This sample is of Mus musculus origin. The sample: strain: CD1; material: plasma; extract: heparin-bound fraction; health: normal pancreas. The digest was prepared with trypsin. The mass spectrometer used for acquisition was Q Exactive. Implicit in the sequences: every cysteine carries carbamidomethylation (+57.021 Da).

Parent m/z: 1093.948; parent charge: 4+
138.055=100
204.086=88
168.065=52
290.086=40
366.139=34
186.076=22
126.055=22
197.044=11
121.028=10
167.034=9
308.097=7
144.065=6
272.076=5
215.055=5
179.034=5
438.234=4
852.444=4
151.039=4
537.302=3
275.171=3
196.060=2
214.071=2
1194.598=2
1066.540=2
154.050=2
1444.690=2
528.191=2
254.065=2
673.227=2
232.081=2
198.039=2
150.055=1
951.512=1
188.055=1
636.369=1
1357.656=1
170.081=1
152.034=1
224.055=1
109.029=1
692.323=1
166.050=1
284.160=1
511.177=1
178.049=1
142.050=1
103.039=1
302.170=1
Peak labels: no ion series assigned
Hits: no reliable match
Measured neutral mass: 4371.763 Da